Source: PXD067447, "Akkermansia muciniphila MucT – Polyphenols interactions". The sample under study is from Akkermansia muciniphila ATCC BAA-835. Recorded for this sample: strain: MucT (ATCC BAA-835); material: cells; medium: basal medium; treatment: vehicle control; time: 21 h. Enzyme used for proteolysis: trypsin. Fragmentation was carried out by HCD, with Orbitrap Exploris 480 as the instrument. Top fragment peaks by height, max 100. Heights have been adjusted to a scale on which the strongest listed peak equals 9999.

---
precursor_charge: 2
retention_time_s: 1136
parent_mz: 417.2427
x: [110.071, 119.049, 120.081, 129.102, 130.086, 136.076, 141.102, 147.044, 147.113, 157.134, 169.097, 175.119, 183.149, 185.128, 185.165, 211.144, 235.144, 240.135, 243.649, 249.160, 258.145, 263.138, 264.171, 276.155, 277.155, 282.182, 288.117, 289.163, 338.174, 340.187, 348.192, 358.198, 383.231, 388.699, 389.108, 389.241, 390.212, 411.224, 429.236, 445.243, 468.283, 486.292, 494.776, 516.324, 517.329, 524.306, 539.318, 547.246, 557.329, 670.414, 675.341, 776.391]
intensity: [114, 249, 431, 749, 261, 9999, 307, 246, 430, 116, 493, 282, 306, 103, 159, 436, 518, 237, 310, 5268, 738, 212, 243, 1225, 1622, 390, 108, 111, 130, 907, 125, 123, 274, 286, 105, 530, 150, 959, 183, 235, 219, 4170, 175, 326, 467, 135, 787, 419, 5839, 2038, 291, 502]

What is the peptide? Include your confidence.
YLAPLEK (99%)

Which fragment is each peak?
129.102,y1-H2O
130.086,y1-NH3
136.076,imm Y
141.102,int AP-CO
147.113,y1
157.134,int LA-CO
169.097,int AP
183.149,int PL-CO
185.128,int LA
211.144,int PL
243.649,y4 2+
249.160,a2
258.145,y2-H2O
276.155,y2
277.155,b2
282.182,int LAP
340.187,int PLE
348.192,b3
389.241,y3
411.224,int APLE
445.243,b4
468.283,y4-H2O
486.292,y4
539.318,y5-H2O
557.329,y5
670.414,y6

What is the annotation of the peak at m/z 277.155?
m/z 277.155 is identified as b2, representing the first 2 residues (YL), charge 1+.

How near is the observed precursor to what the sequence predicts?
The theoretical m/z is 417.2420, which gives an error of +1.7 ppm.

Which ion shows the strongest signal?
m/z 136.076 is imm Y: the immonium ion of tyrosine.

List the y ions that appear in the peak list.
y1, y2, y3, y4, y5 and y6.